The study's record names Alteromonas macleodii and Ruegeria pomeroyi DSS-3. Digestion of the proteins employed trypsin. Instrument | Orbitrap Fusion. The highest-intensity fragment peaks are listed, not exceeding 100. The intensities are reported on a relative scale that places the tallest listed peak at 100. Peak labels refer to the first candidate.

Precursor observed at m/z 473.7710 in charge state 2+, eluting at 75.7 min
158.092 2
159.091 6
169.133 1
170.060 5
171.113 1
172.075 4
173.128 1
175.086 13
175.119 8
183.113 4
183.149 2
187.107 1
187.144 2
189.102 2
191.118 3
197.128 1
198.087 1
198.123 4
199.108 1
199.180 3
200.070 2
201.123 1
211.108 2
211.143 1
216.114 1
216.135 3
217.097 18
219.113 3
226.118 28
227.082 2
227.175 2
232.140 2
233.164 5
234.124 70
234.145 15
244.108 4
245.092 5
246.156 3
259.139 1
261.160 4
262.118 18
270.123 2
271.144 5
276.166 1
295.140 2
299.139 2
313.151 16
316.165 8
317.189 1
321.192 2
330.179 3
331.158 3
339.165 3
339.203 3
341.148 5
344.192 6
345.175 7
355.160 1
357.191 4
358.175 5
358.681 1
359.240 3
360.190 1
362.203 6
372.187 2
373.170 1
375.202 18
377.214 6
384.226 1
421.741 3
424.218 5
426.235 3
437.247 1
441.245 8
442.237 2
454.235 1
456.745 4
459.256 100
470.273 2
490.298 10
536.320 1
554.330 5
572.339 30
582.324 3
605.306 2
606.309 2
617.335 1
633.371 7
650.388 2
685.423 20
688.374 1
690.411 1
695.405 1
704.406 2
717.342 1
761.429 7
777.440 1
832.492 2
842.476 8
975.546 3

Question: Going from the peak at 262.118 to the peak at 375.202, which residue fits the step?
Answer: A gap of 113.084 fits leucine or isoleucine (L/I), residue mass 113.084.

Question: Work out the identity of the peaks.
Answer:
  234.145 y2
  362.203 y3
  459.256 y4
  572.339 y5
  685.423 y6
  832.492 y7
  262.118 b2
  375.202 b3
  216.135 y2-H2O
  344.192 y3-H2O
  345.175 y3-NH3
  441.245 y4-H2O
  554.330 y5-H2O
  244.108 b2-H2O
  245.092 b2-NH3
  357.191 b3-H2O
  358.175 b3-NH3
  470.273 b4-H2O
  234.124 a2
  183.149 int. LP-CO
  198.123 int. PQ-CO
  199.180 int. LL-CO
  211.143 int. LP
  226.118 int. PQ
  227.175 int. LL
  233.164 int. FL-CO
  261.160 int. FL
  295.140 int. PQS-H2O
  313.151 int. PQS
  339.203 int. LPQ
  426.235 int. LPQS

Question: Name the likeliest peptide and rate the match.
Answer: {"NFLLPQSK": "99%"}
Probably mixed in: FAVKPTSSILTTR, 3+, precursor 474.28. Ions: y1 175.119, b2 219.113, y2 276.166, y3 377.214, y4 490.298, y6 690.411, y7 777.440, y9 975.546